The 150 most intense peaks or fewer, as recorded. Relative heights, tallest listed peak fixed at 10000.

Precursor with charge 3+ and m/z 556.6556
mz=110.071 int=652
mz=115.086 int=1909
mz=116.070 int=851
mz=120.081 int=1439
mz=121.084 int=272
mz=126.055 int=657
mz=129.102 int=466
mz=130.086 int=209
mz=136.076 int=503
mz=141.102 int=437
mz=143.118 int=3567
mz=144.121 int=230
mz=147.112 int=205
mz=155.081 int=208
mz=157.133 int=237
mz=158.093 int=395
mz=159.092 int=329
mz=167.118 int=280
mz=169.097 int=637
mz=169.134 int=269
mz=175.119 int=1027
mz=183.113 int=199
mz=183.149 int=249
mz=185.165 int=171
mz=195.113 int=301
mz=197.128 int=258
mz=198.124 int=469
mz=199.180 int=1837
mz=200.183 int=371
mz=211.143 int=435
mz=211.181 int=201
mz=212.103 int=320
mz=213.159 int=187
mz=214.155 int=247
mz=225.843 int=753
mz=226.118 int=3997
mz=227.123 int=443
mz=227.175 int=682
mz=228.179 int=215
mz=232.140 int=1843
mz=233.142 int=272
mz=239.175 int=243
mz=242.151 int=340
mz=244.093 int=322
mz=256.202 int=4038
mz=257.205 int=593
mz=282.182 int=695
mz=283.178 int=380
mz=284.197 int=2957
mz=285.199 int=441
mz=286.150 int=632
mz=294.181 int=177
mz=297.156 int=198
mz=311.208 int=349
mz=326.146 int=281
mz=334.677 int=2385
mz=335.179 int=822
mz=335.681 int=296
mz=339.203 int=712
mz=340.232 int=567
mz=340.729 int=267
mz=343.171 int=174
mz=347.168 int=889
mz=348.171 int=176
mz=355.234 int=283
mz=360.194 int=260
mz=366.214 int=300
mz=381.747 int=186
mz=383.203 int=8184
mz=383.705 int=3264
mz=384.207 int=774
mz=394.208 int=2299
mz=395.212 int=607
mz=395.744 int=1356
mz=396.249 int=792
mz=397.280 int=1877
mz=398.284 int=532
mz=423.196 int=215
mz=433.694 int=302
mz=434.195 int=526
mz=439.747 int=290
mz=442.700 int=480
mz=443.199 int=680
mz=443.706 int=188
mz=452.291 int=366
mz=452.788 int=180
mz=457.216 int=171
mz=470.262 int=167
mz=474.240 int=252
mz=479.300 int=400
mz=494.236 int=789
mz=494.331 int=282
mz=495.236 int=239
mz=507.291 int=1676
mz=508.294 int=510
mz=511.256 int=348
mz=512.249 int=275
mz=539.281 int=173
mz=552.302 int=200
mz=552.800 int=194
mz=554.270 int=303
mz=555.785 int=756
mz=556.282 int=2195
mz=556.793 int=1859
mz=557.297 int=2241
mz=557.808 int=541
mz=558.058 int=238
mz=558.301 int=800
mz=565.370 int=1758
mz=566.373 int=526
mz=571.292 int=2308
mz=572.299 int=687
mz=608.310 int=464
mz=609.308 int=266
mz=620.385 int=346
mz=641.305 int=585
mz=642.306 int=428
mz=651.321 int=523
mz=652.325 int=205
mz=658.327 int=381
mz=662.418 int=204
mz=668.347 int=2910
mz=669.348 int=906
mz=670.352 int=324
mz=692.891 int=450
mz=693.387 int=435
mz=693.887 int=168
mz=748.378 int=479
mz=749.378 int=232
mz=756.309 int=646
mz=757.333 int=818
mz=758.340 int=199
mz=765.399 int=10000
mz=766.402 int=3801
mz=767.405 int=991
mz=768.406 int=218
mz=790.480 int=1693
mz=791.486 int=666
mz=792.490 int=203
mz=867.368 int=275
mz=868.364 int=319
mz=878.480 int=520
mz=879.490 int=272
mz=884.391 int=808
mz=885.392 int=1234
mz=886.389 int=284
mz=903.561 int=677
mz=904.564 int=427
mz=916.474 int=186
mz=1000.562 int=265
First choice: (cam)-LILPAPQIPPPNNAR
Chance of being right: 70%
Neutral mass: 1666.945 Da
Peak annotations: 141.102 int PA-CO | 143.118 a1 | 144.121 a1 iso1 | 158.093 y1-NH3 | 167.118 int PP-CO | 169.097 int PA | 175.119 y1 | 183.149 int LP-CO | 195.113 int PP | 198.124 int PQ-CO | 199.180 int IL-CO | 200.183 int IL-CO iso1 | 211.143 int LP | 212.103 int PN | 214.155 int QI-CO | 226.118 int PQ | 227.123 int PQ iso1 | 227.175 int IL | 228.179 int IL iso1 | 242.151 int QI | 256.202 a2 | 257.205 a2 iso1 | 282.182 int LPA | 284.197 b2 | 285.199 b2 iso1 | 286.150 y5^2 | 297.156 int APQ | 326.146 int PNN | 334.677 y6^2 | 335.179 y6^2 iso1 | 335.681 y6^2 iso2 | 339.203 int PQI | 343.171 y3-NH3 | 360.194 y3 | 383.203 y7^2 | 383.705 y7^2 iso1 | 384.207 y7^2 iso2 | 394.208 int PAPQ | 395.212 int PAPQ iso1 | 397.280 b3 | 398.284 b3 iso1 | 423.196 int PPNN | 439.747 y8^2 | 457.216 y4-NH3 | 474.240 y4 | 494.236 int PPNNA | 494.331 b4 | 495.236 int PPNNA iso1 | 507.291 int PAPQI | 508.294 int PAPQI iso1 | 552.302 y10^2 | 552.800 y10^2 iso1 | 554.270 y5-NH3 | 565.370 b5 | 566.373 b5 iso1 | 571.292 y5 | 572.299 y5 iso1 | 651.321 y6-NH3 | 652.325 y6-NH3 iso1 | 662.418 b6 | 668.347 y6 | 669.348 y6 iso1 | 670.352 y6 iso2 | 692.891 y13^2 | 693.387 y13^2 iso1 | 693.887 y13^2 iso2 | 748.378 y7-NH3 | 749.378 y7-NH3 iso1 | 765.399 y7 | 766.402 y7 iso1 | 767.405 y7 iso2 | 768.406 y7 iso3 | 790.480 b7 | 791.486 b7 iso1 | 792.490 b7 iso2 | 878.480 y8 | 879.490 y8 iso1 | 903.561 b8 | 904.564 b8 iso1

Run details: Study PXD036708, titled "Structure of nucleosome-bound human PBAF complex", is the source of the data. Derived from Homo sapiens. Conditions of this sample: strain: Expi293F; material: purified recombinant PBAF complex bound to acetylated nucleosome; treatment: DSS cross-linking with ADP-BeF3. Enzyme: trypsin. Data were collected with HCD fragmentation on Q Exactive.